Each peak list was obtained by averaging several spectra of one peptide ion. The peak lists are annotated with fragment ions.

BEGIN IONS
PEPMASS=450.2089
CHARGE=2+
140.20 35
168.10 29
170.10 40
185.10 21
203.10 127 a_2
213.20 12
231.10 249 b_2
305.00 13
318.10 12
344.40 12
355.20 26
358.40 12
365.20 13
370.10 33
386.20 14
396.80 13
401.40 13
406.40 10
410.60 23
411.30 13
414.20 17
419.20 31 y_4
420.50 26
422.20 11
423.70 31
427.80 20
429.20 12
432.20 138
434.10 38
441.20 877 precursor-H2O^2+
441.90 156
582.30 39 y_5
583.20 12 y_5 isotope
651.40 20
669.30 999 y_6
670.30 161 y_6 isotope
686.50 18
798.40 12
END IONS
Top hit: TESYNSAK
Match confidence: almost certain, 99%
Modifications: none | Elemental formula: C37H58N10O16 | Theoretical neutral mass: 898.4032 Da | Share of listed intensity explained: 75% | Cleavages seen: 3 of 7 | Organism: Schizosaccharomyces pombe | Order not fixed by the main ion series: T1-E2, N5-K8

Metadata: In terms of species, the sample is from Schizosaccharomyces pombe. Fragmentation: CID. Fragments were measured at unit resolution, so match them within 0.5 m/z.